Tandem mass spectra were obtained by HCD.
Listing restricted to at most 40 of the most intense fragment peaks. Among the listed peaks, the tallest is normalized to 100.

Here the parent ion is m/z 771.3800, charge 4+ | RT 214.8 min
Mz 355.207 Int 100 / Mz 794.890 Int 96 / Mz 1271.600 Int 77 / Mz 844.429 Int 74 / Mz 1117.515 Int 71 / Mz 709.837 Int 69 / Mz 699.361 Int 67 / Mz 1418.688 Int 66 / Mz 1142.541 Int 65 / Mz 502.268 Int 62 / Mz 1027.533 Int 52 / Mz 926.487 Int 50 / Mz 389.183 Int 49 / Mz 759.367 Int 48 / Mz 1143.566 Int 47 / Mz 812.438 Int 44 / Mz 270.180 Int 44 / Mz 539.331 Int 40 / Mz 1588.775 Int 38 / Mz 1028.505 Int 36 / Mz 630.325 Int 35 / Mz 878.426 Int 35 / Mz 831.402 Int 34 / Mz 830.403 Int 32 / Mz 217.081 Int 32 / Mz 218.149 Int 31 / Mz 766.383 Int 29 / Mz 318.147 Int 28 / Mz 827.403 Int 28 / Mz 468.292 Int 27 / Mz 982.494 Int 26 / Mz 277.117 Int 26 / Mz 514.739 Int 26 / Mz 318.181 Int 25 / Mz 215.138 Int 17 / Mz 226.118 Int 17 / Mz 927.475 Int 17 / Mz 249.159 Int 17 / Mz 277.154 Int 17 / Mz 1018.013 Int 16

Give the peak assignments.
mz,ion
218.149,y2 +AK
355.207,y3 +H
468.292,y4 +I
539.331,y5 +A
699.361,y6 +C(cam)
812.438,y7 +L
926.487,y8 +N
1027.533,y9 +T
1271.600,y11 +ED
709.837,y12++ +F
766.383,y13++ +L
1588.775,y14 +G
794.890,y14++
844.429,y15++ +V
982.494,y17++ +YL
1018.013,y18++ +A
318.147,b3 +VM(ox)A
759.367,b7
217.081,internal DT
249.159,internal YL-CO
270.180,internal LVG
277.117,internal FE
277.154,internal YL
318.181,internal GLF

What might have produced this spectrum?
VM(ox)ALQEAC(cam)EAYLVGLFEDTNLC(cam)AIHAK
Confidence in the match: probable

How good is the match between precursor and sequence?
Calculated m/z: 771.3725; error: +9.7 ppm.

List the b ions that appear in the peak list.
b3 and b7.